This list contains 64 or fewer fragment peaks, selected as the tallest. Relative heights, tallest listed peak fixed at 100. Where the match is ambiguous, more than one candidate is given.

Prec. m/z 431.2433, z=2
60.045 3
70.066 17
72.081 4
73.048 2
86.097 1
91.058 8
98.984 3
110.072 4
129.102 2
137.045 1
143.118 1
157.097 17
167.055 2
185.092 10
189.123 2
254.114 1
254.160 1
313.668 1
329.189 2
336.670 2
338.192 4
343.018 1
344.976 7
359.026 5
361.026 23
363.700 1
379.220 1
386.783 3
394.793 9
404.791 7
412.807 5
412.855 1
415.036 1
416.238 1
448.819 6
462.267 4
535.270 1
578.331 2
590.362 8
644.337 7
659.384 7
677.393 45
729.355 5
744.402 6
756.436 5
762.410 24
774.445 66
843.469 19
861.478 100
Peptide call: SPSKRTSV 0.99
Modifications: none
Formula: C35H64N12O13
Calculated monoisotopic mass: 860.4716 Da
Mass error: +0.5 ppm
Cleavages seen: 6 of 7
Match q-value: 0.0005
Source protein: 1-phosphatidylinositol 3-phosphate 5-kinase (PIKFYVE, Q9Y2I7)
Position in protein: 493-500
Neutral mass: 860.472 Da
Fragment matches: a1 at 60.045, immonium P at 70.066, immonium V at 72.081, a2 at 157.097, b2 at 185.092, b3-H2O at 254.114, b6^2 at 329.189, b7-H2O^2 at 363.700, y4 at 462.267, y5 at 590.362, y6-H2O at 659.384, y6 at 677.393, b7 at 744.402, y7-H2O at 756.436, y7 at 774.445, prec at 861.478

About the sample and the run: Material from Homo sapiens was analysed. Sample conditions: extract: MHC class I immunoprecipitated peptides. No digest: the peptides were measured without adding a protease. Data were collected on orbitrap.